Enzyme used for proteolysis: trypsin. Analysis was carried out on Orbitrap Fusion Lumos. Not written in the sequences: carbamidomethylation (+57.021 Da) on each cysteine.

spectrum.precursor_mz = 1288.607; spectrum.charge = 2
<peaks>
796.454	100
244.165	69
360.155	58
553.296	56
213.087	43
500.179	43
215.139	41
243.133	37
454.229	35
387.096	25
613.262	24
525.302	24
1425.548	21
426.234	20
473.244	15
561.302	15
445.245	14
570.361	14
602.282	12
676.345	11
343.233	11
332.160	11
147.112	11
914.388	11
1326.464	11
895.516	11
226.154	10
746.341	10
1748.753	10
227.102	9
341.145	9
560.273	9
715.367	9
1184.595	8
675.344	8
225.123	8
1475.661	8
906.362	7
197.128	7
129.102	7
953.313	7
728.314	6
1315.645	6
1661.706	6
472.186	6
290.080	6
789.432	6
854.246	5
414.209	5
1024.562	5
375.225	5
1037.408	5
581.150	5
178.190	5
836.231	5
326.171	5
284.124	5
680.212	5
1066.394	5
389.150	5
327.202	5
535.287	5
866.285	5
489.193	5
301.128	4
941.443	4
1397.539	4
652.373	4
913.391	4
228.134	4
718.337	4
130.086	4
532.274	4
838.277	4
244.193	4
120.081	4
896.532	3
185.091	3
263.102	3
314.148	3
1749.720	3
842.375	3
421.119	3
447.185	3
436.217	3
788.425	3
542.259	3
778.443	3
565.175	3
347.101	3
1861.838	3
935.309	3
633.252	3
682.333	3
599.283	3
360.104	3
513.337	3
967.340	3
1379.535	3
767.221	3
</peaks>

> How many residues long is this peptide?
It has 23 residues.

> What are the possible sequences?
EIIPDFLSGECMCEVPEGGLVPK
Confidence: secure
Lower-ranked matches: none

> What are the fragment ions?
  796.45 y8
  244.17 y2
  360.16 int PDF
  553.30 int PEGGLV
  215.14 a2
  243.13 b2
  454.23 int PEGGL
  570.36 y6
  343.23 y3
  147.11 y1
  895.52 y9
  226.15 y2-H2O
  1748.75 y16
  341.15 int PEGG
  560.27 int PDFLS
  715.37 b6
  1184.60 y11
  225.12 b2-H2O
  1475.66 y13
  129.10 y1-H2O
  1315.65 y12
  1024.56 y10
  581.15 int ECMC
  326.17 int IPD
  284.12 int PEG
  389.15 int CEV
  327.20 int GGLV
  228.13 int GGL
  130.09 y1-NH3
  120.08 imm(F)
  421.12 int ECM
  778.44 y8-H2O
  347.10 int GEC
  1861.84 y17
  513.34 y5

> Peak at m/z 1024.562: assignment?
The peak at m/z 1024.562 belongs to y10, i.e. the last 10 residues (EVPEGGLVPK), charge 1+.

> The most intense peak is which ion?
The m/z 796.454 peak is y8, meaning the last 8 residues (PEGGLVPK), charge 1+.